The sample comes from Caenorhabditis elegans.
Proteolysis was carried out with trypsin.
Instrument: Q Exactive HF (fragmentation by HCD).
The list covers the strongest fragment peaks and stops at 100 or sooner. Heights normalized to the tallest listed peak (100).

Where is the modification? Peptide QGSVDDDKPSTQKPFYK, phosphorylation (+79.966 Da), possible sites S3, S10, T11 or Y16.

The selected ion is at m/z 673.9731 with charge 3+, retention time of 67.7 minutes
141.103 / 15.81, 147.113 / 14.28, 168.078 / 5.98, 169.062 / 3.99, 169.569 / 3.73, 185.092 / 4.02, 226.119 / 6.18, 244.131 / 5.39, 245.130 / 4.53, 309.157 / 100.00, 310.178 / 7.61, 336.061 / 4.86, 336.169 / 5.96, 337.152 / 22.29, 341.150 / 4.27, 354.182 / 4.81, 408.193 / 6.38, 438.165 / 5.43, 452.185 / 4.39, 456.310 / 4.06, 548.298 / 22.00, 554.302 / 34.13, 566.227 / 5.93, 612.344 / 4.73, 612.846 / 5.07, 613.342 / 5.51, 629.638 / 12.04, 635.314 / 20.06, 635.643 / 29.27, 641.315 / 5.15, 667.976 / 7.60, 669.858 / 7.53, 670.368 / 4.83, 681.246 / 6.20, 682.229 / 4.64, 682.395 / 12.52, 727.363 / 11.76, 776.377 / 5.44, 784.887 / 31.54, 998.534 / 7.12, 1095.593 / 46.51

Placement on S3 fits y9(2+) at 548.298, y13(2+) at 784.887 and y9 at 1095.593; placement on S10 does not. Judged by y9(2+) at 548.298, y13(2+) at 784.887 and y9 at 1095.593, the fit is to S3 and not to T11. S3 fits y4 at 554.302, y13(2+) at 784.887 and y9 at 1095.593; the alternative, Y16, fails to. S3 is the modified position, so the peptide reads QGS[Phospho]VDDDKPSTQKPFYK.

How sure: 0.99
Peak annotations: {"147.113": "y1", "168.078": "b2-H2O", "169.062": "b2-NH3", "185.092": "int. PS", "244.131": "int. DK", "245.130": "int. PF", "310.178": "y2", "336.061": "b3-NH3", "354.182": "b4-H3PO4", "408.193": "int. PFY", "548.298": "y9(2+)", "554.302": "y4", "612.344": "y10(2+)", "612.846": "y10(2+)+i", "613.342": "y10(2+)+2i", "641.315": "precursor-H3PO4(3+)", "667.976": "precursor-H2O(3+)", "669.858": "y11(2+)", "682.395": "y5", "727.363": "y12(2+)", "776.377": "y13-NH3(2+)", "784.887": "y13(2+)", "998.534": "y8", "1095.593": "y9"}